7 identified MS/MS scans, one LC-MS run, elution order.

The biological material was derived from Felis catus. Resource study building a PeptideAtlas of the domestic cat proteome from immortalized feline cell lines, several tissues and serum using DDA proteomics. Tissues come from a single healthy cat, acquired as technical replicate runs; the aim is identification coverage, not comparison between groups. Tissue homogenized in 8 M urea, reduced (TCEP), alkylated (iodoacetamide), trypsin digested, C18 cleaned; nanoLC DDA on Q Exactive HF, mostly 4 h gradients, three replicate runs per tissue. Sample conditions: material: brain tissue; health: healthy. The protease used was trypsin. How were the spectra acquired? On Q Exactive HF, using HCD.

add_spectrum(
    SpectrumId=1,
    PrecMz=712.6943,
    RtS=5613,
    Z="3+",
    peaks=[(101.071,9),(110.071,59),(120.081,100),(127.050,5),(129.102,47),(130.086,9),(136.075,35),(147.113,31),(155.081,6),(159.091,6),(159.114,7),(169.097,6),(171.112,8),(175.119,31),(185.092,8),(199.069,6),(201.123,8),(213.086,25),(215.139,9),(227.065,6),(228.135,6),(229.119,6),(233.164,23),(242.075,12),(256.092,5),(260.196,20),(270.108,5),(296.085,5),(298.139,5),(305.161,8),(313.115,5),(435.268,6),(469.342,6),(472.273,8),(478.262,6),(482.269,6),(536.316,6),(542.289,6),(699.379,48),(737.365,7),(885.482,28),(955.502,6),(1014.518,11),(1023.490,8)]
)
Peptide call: GGLDVTHGQTGVESVYTIFR [probable, 90%]
Peak annotations: Q immonium at 101.07, H immonium at 110.07, F immonium at 120.08, Y immonium at 136.08, GL internal at 171.11, y1 at 175.12, VT internal at 201.12, TI internal at 215.14, b3 at 228.14, LD internal at 229.12, y2-NH3 at 305.16, y3 at 435.27, y4 at 536.32, y5 at 699.38, b8 at 737.37, y7 at 885.48, y8 at 1014.52, b11 at 1023.49

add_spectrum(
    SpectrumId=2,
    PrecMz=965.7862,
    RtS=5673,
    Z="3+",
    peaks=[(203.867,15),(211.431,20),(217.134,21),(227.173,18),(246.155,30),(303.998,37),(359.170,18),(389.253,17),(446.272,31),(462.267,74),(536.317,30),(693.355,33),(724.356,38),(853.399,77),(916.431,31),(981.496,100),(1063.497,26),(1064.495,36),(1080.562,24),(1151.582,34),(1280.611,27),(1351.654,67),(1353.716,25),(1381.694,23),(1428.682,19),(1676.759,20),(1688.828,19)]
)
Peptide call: LLEAHEEQNSEAYTEAVKEFDSISR [probable, 90%]
Peak annotations: b2 at 227.17, y4 at 462.27, b6 at 693.36, y6 at 724.36, y7 at 853.40, y16++ at 916.43, y8 at 981.50, b9 at 1064.50, y9 at 1080.56, y10 at 1151.58, y12 at 1381.69

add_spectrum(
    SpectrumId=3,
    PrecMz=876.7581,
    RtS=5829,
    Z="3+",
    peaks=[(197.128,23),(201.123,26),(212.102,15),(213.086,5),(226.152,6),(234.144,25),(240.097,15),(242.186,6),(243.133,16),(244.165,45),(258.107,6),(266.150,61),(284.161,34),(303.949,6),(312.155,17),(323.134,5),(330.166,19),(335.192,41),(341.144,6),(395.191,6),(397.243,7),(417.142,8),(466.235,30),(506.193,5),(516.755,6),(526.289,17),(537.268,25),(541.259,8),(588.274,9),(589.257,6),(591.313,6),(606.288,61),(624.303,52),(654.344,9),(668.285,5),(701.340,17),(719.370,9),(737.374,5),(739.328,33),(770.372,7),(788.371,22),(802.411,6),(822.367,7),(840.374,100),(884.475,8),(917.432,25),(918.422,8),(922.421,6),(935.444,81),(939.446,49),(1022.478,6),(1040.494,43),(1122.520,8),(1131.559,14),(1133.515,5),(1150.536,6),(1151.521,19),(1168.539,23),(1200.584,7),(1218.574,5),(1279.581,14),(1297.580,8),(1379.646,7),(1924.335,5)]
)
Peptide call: DTLKQDSFPVSLEQTVTDSAMTSK [secure, 99%]
Peak annotations: PV internal at 197.13, SL internal at 201.12, y2 at 234.14, EQ-H2O internal at 240.10, LK internal at 242.19, LE internal at 243.13, EQ internal at 258.11, PVS-H2O internal at 266.15, PVS internal at 284.16, b3-H2O at 312.16, b3 at 330.17, y3 at 335.19, PVSL internal at 397.24, y4 at 466.24, b9++ at 516.76, PVSLE internal at 526.29, y5 at 537.27, y6-H2O at 606.29, y6 at 624.30, PVSLEQ internal at 654.34, b6 at 701.34, y7 at 739.33, b7-H2O at 770.37, b7 at 788.37, y8-H2O at 822.37, y8 at 840.37, b8-H2O at 917.43, b8-NH3 at 918.42, y9-NH3 at 922.42, b8 at 935.44, y9 at 939.45, y10-H2O at 1022.48, y10 at 1040.49, b10 at 1131.56, y11-H2O at 1150.54, y11-NH3 at 1151.52, y11 at 1168.54, b11-H2O at 1200.58, y12-H2O at 1279.58, y12 at 1297.58

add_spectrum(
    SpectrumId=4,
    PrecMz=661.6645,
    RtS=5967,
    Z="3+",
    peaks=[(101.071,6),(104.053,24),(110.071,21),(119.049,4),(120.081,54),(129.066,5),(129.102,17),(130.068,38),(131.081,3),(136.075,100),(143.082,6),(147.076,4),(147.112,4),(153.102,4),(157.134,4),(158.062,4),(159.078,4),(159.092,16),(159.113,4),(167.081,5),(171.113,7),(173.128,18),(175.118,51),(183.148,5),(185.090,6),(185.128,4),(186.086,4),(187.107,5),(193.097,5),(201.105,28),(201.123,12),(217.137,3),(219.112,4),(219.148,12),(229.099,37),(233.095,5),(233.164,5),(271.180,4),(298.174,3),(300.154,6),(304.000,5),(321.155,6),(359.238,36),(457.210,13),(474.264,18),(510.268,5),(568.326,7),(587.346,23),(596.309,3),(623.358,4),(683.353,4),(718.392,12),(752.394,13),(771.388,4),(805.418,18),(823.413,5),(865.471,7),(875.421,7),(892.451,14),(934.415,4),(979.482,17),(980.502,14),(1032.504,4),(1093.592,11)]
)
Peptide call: IGLGTDVAGGYSSSMLDAIR [probable, 90%]
Peak annotations: AG-CO internal at 101.07, M immonium at 104.05, AG internal at 129.07, Y immonium at 136.08, b2-H2O at 153.10, AI-CO internal at 157.13, b2 at 171.11, y1 at 175.12, AI internal at 185.13, AGG internal at 186.09, LDA internal at 300.15, y3 at 359.24, y4 at 474.26, y5 at 587.35, y6 at 718.39, y7 at 805.42, y8-NH3 at 875.42, y8 at 892.45, y9 at 979.48

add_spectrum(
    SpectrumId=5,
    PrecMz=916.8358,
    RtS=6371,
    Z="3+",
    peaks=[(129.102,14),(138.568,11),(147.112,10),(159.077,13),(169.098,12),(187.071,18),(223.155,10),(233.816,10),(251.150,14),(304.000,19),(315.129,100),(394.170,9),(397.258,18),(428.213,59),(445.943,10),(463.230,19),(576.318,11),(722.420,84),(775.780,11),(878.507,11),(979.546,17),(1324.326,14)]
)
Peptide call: DAQLITVDEKLDITTLTGVPVEHIK [probable, 90%]
Peak annotations: y1-H2O at 129.10, y1 at 147.11, a2 at 159.08, b2 at 187.07, HI-CO internal at 223.16, HI internal at 251.15, b3 at 315.13, y3 at 397.26, b4 at 428.21, PVEH internal at 463.23, y6 at 722.42, y8 at 878.51, y9 at 979.55

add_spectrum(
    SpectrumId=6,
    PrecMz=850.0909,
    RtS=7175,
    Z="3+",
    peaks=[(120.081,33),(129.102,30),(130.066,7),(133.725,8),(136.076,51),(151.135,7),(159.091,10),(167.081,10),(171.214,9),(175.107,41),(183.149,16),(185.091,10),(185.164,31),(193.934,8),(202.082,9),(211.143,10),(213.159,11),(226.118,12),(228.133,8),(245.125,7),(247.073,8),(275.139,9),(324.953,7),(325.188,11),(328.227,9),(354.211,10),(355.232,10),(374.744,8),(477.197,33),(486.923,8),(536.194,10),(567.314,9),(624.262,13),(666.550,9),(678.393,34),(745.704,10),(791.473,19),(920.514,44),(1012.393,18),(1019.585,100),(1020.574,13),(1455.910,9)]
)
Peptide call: KGPAPLNLEVPSYEFTGDDMVIVG [probable, 90%]
Peak annotations: F immonium at 120.08, Y immonium at 136.08, PS-H2O internal at 167.08, y2 at 175.11, PL-CO internal at 183.15, PS internal at 185.09, VI-CO internal at 185.16, PL internal at 211.14, VI internal at 213.16, GPA internal at 226.12, LN internal at 228.13, DM internal at 247.07, PLN internal at 325.19, b4 at 354.21, PSYE internal at 477.20, PLNLE internal at 567.31, PSYEF internal at 624.26, b7 at 678.39, b8 at 791.47, b9 at 920.51, b10 at 1019.59

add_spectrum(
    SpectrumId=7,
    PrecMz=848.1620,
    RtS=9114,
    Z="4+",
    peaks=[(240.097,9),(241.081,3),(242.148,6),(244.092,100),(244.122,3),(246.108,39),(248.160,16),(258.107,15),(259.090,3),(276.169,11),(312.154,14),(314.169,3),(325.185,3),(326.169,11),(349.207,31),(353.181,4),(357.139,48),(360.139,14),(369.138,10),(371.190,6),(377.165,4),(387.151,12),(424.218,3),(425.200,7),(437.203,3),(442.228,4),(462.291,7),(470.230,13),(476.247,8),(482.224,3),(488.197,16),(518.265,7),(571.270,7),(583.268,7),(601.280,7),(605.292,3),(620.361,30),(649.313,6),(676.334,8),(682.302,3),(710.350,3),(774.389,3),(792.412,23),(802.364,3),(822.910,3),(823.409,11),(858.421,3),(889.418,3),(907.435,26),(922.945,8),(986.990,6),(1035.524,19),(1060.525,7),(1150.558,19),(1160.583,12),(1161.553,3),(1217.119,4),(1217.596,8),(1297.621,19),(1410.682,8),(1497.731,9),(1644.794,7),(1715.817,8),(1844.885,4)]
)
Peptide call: [Acetyl]-ADQLTEEQIAEFKEAFSLFDKDGDGTITTK [secure, 99%]
Peak annotations: EQ-H2O internal at 240.10, EE-H2O internal at 241.08, QL internal at 242.15, DQ internal at 244.09, y2 at 248.16, EQ internal at 258.11, EE internal at 259.09, FK internal at 276.17, IAE internal at 314.17, y3 at 349.21, EQI-H2O internal at 353.18, b3 at 357.14, TEE internal at 360.14, EEQ-H2O internal at 369.14, EQI internal at 371.19, EEQ internal at 387.15, a4 at 442.23, y4 at 462.29, b4 at 470.23, AEFK internal at 476.25, TEEQ internal at 488.20, y10++ at 518.27, b5 at 571.27, y6 at 620.36, y12++ at 649.31, b6-H2O at 682.30, y8-H2O at 774.39, y8 at 792.41, y15++ at 822.91, y16++ at 858.42, y9-H2O at 889.42, y9 at 907.44, y17++ at 922.95, y18++ at 986.99, y10 at 1035.52, y19++ at 1060.53, y11 at 1150.56, y21++ at 1160.58, y22++ at 1217.12, y12 at 1297.62, y14 at 1497.73, y15 at 1644.79, y16 at 1715.82, y17 at 1844.89